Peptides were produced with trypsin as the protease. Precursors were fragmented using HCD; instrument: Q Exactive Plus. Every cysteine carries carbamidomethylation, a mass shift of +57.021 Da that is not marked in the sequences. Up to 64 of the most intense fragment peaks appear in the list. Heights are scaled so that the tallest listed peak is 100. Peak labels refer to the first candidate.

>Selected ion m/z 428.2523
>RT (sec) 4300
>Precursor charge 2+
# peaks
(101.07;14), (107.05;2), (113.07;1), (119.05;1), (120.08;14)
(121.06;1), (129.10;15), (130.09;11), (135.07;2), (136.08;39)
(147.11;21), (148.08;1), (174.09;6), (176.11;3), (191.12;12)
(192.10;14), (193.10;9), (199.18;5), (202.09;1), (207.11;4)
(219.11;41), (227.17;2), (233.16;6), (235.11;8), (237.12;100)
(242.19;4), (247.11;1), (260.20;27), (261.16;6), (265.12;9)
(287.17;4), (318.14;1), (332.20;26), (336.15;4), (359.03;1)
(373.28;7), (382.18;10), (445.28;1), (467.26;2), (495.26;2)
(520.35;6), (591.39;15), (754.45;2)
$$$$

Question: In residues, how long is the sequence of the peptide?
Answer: 7 amino acid residues.

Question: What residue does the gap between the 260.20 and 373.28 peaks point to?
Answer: The gap comes to 113.08. The residue that fits is leucine or isoleucine (L/I), residue mass 113.08.

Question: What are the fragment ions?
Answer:
* 120.08 = imm. F
* 129.10 = y1-H2O+
* 130.09 = y1-NH3+
* 136.08 = imm. Y
* 147.11 = y1+
* 191.12 = internal AF-CO
* 199.18 = internal II-CO
* 207.11 = internal YA-CO
* 219.11 = internal AF
* 227.17 = internal II
* 233.16 = internal FI-CO
* 235.11 = internal YA
* 237.12 = a2+
* 242.19 = y2-H2O+
* 247.11 = b2-H2O+
* 260.20 = y2+
* 261.16 = internal FI
* 265.12 = b2+
* 318.14 = b3-H2O+
* 332.20 = internal AFI
* 336.15 = b3+
* 373.28 = y3+
* 382.18 = internal YAF
* 445.28 = internal AFII
* 495.26 = internal YAFI
* 520.35 = y4+
* 591.39 = y5+
* 754.45 = y6+

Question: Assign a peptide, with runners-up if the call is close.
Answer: TYAFIIK (confidence 99%)

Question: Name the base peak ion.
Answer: The ion a2+ gives the peak at m/z 237.12; it corresponds to the first 2 residues (TY), charge 1+, minus CO.

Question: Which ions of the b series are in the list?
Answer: b2 and b3.